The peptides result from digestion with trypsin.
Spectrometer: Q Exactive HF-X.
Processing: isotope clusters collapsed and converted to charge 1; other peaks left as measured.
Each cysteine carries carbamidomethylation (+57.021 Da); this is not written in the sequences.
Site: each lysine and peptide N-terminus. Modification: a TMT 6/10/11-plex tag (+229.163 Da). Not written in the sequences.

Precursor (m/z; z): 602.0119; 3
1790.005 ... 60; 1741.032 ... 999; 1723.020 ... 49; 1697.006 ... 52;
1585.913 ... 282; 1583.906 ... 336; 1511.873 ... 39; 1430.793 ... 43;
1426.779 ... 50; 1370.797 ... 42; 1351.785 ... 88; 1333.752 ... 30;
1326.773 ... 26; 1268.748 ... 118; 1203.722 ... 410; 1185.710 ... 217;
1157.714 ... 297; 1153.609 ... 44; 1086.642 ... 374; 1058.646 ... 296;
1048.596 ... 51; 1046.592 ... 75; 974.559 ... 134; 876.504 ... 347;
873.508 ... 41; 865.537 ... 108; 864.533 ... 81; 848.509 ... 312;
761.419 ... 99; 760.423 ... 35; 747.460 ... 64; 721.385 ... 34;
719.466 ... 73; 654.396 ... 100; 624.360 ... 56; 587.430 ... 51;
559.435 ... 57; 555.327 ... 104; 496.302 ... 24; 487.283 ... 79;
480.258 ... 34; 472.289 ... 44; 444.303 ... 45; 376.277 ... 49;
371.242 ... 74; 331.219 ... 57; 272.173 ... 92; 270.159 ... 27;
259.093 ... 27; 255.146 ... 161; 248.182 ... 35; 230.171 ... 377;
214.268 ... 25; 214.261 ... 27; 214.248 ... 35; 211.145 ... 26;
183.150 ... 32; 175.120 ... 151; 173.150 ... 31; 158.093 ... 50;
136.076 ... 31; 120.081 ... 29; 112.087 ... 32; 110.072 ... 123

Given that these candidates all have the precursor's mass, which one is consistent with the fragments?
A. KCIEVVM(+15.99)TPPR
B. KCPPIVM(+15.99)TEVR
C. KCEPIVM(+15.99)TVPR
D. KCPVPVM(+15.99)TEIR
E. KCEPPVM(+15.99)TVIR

KCEPIVM(+15.99)TVPR (C). Number of matched b and y ions: 4 for A, 3 for B, 10 for C, 4 for D and 5 for E.

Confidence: 99%
Matched peaks:
175.120 → y1
272.173 → y2
371.242 → y3
472.289 → y4
587.430 → b1
747.460 → b2
876.504 → b3
487.283 → b4 2+
1086.642 → b5
1185.710 → b6
158.093 → y1-NH3
255.146 → y2-NH3
555.327 → y5-CH4SO
654.396 → y6-CH4SO
864.533 → y8-CH4SO
1153.609 → y10-CH4SO
1268.748 → b7-CH4SO
559.435 → a1
719.466 → a2
848.509 → a3
1058.646 → a5
1157.714 → a6
112.087 → R-NH3 immonium
230.171 → cleaved tag